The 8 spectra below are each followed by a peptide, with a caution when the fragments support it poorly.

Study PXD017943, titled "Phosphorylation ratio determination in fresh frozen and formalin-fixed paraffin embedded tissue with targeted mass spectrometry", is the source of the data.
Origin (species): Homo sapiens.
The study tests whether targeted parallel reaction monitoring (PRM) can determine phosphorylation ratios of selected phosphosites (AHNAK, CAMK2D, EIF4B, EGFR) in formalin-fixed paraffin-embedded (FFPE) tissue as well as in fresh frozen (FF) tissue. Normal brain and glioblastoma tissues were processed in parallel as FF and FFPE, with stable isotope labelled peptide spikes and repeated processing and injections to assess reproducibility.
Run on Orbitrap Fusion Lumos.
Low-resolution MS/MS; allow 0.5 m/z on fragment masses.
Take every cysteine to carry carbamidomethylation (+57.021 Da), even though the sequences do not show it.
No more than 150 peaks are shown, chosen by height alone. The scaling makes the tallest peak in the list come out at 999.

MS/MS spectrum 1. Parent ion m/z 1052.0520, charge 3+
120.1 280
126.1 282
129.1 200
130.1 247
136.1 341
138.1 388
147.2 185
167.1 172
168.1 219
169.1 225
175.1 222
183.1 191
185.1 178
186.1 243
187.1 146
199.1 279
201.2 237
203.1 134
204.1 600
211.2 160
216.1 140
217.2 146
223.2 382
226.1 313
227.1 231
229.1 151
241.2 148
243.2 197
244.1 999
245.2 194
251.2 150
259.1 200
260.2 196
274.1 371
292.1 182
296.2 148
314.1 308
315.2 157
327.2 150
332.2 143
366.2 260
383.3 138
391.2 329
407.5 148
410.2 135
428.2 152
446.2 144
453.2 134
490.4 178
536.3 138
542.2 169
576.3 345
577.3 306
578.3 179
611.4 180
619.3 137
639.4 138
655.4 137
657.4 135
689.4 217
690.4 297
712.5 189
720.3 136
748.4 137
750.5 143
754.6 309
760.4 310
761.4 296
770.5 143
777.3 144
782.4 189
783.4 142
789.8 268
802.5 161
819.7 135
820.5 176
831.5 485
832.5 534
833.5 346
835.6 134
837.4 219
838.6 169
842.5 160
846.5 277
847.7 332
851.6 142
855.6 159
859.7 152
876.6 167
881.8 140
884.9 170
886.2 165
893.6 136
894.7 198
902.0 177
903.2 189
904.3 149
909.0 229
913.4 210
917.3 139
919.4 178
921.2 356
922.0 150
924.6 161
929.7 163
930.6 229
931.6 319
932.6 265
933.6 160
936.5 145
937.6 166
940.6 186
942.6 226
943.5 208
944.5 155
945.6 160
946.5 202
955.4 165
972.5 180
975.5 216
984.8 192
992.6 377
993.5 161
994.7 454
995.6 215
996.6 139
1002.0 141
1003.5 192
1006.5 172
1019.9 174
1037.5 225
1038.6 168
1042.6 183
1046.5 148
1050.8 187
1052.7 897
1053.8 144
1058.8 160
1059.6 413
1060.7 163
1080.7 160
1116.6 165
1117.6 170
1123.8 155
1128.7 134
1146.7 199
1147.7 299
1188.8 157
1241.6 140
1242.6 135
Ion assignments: 147.2: y_1 +K; 244.1: y_2 +P; 391.2: y_3 +F; 490.4: y_4 +V; 619.3: y_5 +E; 748.4: y_6 +E; 835.6: y_7 +S; 1037.5: y_9 +SD; 1241.6: y_11 +GF; 754.6: y_13++ +HE; 789.8: y_14++ +A; 847.7: y_15++ +D; 921.2: y_16++ +F; 994.7: y_17++ +F; 226.1: y_2-H2O; 185.1: b_2-H3PO4; 314.1: b_3-H3PO4; 428.2: b_4-H3PO4; 120.1: immonium F; 1038.6: y_9 isotope; 1242.6: y_11 isotope
Candidate peptides:
* DS[Phospho]ENSS[Phospho]EEEFFDAHEGFSDSEEVFPK, 0.40
* DS[Phospho]ENS[Phospho]SEEEFFDAHEGFSDSEEVFPK, 0.35
* DSENS[Phospho]S[Phospho]EEEFFDAHEGFSDSEEVFPK, 0.25
Source protein: Membrane-associated phosphatidylinositol transfer protein 1 (PITPNM1, O00562)

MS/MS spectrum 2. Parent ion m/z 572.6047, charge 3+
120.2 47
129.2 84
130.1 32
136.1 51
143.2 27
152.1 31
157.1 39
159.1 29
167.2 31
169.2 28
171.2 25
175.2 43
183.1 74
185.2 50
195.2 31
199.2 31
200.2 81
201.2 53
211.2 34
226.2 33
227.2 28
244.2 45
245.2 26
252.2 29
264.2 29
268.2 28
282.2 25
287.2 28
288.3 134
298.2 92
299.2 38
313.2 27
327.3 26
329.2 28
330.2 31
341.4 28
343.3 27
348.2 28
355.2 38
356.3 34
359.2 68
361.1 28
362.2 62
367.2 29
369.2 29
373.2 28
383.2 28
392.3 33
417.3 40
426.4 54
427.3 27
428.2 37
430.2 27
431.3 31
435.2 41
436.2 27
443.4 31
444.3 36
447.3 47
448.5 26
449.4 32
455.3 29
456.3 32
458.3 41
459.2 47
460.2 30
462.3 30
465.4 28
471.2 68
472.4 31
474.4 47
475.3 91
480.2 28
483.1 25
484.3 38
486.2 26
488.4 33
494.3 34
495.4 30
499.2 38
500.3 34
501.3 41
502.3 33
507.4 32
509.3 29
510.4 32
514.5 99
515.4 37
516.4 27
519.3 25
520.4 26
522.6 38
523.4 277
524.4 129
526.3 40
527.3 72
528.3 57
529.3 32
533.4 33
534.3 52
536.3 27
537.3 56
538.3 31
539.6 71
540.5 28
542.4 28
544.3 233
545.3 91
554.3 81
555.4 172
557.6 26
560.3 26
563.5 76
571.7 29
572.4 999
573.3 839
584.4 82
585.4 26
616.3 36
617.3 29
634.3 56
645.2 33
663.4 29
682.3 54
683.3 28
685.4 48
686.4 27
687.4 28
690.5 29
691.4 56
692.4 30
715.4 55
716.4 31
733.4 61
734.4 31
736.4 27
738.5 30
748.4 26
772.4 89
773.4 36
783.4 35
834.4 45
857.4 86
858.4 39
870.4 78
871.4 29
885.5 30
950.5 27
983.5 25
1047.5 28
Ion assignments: 175.2: y_1 +R; 359.2: y_3 +PS; 526.3: y_4 +S[Phospho]; 682.3: y_6 +GV; 783.4: y_7 +T; 870.4: y_8 +S; 983.5: y_9 +I; 200.2: b_2 +AQ; 287.2: b_3 +S; 471.2: b_5 +PS; 634.3: b_6 +Y; 733.4: b_7 +V; 428.2: y_4-H3PO4; 527.3: y_5-H3PO4; 685.4: y_7-H3PO4; 136.1: immonium Y; 683.3: y_6 isotope; 686.4: y_7-H3PO4 isotope; 734.4: b_7 isotope; 871.4: y_8 isotope
Candidate peptides:
* AQSPSYVISTGVS[Phospho]PSR, 0.95
Source protein: Plakophilin-4 (PKP4, Q99569) | Order not shown by the fragments: A1-Q2, P4-S5, G11-V12, P14-S15

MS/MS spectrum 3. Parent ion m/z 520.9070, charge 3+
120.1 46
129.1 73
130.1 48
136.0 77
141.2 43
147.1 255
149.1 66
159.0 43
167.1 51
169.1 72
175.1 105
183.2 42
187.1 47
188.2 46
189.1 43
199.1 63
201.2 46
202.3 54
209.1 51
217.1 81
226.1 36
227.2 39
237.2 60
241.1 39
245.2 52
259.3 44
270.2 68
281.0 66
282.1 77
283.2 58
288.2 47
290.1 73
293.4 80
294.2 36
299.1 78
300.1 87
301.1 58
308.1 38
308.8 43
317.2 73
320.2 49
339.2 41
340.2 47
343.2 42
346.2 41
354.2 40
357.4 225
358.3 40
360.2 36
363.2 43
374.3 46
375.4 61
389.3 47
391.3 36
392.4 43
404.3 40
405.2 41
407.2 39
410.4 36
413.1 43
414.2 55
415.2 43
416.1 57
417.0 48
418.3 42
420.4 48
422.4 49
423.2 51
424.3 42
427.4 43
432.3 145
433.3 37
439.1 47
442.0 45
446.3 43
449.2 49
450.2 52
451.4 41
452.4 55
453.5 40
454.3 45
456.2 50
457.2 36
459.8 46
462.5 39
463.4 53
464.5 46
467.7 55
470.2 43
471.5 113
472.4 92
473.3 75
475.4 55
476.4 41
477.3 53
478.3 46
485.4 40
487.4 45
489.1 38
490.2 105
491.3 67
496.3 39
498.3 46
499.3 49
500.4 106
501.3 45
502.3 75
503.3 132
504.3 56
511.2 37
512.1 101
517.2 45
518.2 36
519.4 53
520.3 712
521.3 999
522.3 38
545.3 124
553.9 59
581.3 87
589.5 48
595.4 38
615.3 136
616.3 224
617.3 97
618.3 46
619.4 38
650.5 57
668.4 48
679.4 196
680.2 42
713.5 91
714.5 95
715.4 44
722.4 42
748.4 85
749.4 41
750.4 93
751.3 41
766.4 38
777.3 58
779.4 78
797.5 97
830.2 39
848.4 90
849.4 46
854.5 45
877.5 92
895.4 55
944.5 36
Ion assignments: 175.1: y_1 +R; 317.2: y_3 +AA; 432.3: y_4 +D; 545.3: y_5 +L; 616.3: y_6 +A; 713.5: y_7 +P; 357.4: y_7++; 281.0: b_2 +S[Phospho]L; 777.3: b_6; 848.4: b_7 +A; 414.2: y_4-H2O; 320.2: b_3-H3PO4; 679.4: b_6-H3PO4; 750.4: b_7-H3PO4; 433.3: y_4 isotope; 617.3: y_6 isotope; 680.2: b_6-H3PO4 isotope; 751.3: b_7-H3PO4 isotope; 849.4: b_7 isotope
Candidate peptides:
* S[Phospho]LHTEEAPALDAAR, 0.60
* SLHT[Phospho]EEAPALDAAR, 0.40
Source protein: IQ motif and SEC7 domain-containing protein 1 (IQSEC1, Q6DN90)

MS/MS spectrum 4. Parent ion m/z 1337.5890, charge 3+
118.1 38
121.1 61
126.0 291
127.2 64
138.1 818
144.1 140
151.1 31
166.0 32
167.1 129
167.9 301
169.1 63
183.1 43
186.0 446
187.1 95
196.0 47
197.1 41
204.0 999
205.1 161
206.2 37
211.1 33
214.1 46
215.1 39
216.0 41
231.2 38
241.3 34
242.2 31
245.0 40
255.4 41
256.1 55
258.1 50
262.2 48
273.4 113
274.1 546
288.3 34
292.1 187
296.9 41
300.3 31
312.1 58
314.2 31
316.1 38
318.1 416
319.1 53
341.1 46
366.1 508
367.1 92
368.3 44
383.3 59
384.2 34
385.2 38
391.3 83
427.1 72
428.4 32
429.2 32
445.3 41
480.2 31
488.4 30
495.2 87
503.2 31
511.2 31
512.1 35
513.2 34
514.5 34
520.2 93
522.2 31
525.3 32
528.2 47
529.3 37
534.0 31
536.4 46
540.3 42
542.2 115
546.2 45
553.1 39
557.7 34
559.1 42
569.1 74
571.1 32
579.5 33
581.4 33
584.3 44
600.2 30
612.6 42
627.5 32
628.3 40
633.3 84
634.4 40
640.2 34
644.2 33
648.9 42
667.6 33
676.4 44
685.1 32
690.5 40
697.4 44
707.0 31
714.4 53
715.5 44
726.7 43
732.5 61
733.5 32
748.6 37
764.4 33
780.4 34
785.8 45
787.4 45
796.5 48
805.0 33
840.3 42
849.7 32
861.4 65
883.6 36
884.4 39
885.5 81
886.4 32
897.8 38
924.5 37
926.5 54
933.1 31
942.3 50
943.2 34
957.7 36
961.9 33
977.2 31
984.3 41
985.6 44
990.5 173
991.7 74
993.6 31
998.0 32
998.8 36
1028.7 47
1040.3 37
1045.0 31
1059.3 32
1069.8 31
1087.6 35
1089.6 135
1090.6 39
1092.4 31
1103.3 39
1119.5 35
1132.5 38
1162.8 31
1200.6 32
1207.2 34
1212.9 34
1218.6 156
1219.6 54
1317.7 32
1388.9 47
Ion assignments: none
Candidate peptides: no peptide assigned

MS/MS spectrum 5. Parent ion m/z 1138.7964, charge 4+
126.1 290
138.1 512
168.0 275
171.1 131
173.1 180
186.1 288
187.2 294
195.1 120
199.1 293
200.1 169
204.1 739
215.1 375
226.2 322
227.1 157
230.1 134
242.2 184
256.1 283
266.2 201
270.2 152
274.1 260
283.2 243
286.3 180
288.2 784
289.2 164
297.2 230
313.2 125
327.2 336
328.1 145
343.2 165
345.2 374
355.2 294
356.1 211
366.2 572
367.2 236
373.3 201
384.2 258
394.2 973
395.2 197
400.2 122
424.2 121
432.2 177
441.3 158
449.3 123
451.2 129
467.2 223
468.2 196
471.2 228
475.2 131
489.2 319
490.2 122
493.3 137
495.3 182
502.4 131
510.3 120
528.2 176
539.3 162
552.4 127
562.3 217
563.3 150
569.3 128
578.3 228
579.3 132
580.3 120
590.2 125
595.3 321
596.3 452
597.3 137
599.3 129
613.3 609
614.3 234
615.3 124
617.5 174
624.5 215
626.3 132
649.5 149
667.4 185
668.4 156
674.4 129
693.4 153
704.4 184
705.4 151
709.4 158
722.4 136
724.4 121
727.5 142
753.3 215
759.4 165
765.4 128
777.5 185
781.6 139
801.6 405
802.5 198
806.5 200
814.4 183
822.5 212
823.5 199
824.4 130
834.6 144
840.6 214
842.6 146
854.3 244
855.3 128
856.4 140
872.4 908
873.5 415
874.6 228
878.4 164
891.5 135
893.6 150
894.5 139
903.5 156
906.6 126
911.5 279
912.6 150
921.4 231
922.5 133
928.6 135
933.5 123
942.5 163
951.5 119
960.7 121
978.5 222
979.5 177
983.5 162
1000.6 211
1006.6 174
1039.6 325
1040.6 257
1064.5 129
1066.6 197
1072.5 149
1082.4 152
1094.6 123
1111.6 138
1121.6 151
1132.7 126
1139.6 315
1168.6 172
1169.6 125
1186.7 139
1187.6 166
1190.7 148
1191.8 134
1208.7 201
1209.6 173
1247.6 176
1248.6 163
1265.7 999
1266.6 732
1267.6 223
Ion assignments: none
Candidate peptides: no confident match

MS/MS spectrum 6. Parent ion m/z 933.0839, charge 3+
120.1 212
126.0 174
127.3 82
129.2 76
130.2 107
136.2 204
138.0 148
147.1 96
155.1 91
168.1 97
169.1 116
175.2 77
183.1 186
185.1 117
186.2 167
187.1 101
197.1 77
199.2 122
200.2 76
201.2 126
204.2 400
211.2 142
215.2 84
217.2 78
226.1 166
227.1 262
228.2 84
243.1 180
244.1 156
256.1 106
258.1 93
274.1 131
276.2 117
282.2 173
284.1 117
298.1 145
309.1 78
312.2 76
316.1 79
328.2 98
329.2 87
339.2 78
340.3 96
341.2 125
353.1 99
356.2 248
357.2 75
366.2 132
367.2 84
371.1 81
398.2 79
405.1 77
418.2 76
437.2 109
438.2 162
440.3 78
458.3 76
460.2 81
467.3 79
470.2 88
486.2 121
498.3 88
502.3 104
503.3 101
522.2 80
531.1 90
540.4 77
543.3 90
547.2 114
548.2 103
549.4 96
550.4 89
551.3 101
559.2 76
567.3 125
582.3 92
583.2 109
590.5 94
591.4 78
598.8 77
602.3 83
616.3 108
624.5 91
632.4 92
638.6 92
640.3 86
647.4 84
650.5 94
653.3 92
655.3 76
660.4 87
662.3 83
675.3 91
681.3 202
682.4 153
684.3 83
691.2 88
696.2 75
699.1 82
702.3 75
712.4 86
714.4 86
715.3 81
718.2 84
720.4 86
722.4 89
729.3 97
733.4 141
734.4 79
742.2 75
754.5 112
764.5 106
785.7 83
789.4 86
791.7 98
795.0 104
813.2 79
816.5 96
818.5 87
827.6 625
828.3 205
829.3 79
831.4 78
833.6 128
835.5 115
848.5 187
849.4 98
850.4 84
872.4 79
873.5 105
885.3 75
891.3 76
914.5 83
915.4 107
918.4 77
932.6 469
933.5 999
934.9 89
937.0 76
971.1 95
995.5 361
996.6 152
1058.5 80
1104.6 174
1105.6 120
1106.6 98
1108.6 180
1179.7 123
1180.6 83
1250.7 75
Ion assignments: 276.2: y_2 +EK; 632.4: y_5 +ENL; 733.4: y_6 +T; 848.5: y_7 +D; 995.5: y_8 +F; 1108.6: y_9 +I; 1179.7: y_10 +A; 1250.7: y_11 +A; 175.2: b_2 +SS; 712.4: b_7; 147.1: y_1 or a_2; 120.1: immonium F; 734.4: y_6 isotope; 849.4: y_7 isotope; 996.6: y_8 isotope; 1180.6: y_10 isotope
Candidate peptides:
* SSSFSDTLEESS[Phospho]PIAAIFDTENLEK, 0.40
* SSSFSDTLEES[Phospho]SPIAAIFDTENLEK, 0.20
* SSS[Phospho]FSDTLEESSPIAAIFDTENLEK, 0.10
* SS[Phospho]SFSDTLEESSPIAAIFDTENLEK, 0.10

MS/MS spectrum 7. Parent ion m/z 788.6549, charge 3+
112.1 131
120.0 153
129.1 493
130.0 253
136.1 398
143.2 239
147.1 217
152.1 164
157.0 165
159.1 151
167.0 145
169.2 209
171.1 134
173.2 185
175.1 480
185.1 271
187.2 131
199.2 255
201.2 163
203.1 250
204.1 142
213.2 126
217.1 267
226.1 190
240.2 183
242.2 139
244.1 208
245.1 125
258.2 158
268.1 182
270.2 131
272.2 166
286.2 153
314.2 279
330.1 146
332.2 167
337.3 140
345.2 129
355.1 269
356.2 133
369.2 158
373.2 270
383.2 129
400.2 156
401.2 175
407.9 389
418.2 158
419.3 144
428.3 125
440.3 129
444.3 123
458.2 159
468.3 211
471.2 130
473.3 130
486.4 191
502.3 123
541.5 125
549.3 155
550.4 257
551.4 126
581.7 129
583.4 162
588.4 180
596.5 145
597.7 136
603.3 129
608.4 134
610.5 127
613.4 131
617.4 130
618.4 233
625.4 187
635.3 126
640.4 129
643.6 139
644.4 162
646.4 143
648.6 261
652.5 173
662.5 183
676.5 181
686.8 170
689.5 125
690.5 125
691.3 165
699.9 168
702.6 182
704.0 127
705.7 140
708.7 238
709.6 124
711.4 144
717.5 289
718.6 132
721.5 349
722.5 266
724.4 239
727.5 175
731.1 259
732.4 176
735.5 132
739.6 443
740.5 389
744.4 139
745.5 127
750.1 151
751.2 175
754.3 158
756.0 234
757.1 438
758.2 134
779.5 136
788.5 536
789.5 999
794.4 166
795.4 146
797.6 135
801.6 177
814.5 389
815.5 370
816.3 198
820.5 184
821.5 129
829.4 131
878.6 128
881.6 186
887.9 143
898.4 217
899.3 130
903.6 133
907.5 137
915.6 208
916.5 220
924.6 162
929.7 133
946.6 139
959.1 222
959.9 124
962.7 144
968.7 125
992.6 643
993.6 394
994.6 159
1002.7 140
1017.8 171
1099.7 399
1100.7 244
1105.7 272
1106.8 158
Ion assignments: 418.2: y_3 +KDR; 588.4: y_5 +GI; 717.5: y_6 +E; 814.5: y_7 +P; 915.6: y_8 +T; 1002.7: y_9 +S; 1099.7: y_10 +P; 550.4: y_10++; 203.1: b_2 +DS; 332.2: b_3 +E; 676.5: b_13-H3PO4++; 175.1: y_1 or a_2; 756.0: prec-H3PO4+++; 120.0: immonium F; 718.6: y_6 isotope; 1100.7: y_10 isotope
Candidate peptides:
* DSESSNDDTS[Phospho]FPSTPEGIKDR, 0.55
* DSESSNDDT[Phospho]SFPSTPEGIKDR, 0.40
Source protein: Reticulon-4 (RTN4, Q9NQC3)

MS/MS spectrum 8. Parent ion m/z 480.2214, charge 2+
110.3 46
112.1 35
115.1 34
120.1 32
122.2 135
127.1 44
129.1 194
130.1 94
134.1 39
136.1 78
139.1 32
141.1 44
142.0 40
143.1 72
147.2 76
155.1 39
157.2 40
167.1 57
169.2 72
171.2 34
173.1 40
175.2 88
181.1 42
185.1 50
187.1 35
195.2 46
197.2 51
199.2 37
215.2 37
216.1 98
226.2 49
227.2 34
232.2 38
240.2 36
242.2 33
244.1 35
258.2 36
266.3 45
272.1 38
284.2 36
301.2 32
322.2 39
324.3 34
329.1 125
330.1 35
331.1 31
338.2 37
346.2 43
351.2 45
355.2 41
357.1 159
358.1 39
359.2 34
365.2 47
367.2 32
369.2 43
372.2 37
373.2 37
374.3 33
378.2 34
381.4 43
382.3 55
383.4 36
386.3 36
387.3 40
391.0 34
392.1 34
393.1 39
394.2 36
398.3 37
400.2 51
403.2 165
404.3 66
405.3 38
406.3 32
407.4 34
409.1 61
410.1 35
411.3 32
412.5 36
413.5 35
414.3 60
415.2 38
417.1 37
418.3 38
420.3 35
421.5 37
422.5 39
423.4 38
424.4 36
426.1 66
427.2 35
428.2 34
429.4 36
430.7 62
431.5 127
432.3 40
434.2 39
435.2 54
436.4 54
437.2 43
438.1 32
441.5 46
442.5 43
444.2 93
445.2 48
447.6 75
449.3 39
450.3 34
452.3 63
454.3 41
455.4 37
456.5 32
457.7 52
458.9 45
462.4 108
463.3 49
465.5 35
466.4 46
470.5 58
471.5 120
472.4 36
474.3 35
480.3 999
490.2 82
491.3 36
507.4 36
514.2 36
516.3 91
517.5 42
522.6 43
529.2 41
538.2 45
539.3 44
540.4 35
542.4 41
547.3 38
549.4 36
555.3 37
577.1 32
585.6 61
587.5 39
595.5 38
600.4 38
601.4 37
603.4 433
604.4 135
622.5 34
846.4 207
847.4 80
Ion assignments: 175.2: y_1 +R; 232.2: y_2 +G; 346.2: y_3 +N; 403.2: y_4 +G; 516.3: y_5 +L; 603.4: y_6 +S; 846.4: y_7 +Y[Phospho]; 357.1: b_2 +LY[Phospho]; 444.2: b_3 +S; 157.2: y_1-H2O; 426.1: b_3-H2O; 329.1: a_2; 471.5: prec-H2O++; 358.1: b_2 isotope; 517.5: y_5 isotope; 604.4: y_6 isotope; 847.4: y_7 isotope
Candidate peptides:
* LY[Phospho]SLGNGR, 0.99
Source protein: 2',3'-cyclic-nucleotide 3'-phosphodiesterase (CNP, P09543) | Order not shown by the fragments: none